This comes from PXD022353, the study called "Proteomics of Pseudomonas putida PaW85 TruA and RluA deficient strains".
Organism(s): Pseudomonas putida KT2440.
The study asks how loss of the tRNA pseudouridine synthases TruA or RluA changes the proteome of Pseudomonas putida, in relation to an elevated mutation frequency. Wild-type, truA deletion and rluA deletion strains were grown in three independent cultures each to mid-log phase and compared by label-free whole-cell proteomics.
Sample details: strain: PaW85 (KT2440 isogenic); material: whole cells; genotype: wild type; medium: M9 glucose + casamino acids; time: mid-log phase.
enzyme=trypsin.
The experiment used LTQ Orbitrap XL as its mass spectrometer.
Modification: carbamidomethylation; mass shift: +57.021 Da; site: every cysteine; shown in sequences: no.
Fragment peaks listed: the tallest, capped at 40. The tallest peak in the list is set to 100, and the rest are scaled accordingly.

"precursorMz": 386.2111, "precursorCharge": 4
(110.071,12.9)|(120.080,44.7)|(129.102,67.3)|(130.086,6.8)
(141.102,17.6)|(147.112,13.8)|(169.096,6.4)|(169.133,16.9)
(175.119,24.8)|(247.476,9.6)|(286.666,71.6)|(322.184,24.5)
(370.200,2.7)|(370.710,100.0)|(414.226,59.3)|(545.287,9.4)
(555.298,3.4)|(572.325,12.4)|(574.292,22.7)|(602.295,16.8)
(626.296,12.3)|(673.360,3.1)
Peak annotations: y1 = 175.119 | y5 = 572.325 | y5²⁺ = 286.666 | y6²⁺ = 322.184 | y7²⁺ = 370.710 | y7³⁺ = 247.476 | y8²⁺ = 414.226 | b5 = 602.295 | y5-NH3 = 555.298 | PA-CO internal = 141.102 | PA internal = 169.096
Interpretation: MKLNDLSPAPGSRR (prob. 90%)
Modified residues: none
Monoisotopic mass: 1540.8144 Da
Precursor error: +0.6 ppm
Cleavages seen: 6 of 13
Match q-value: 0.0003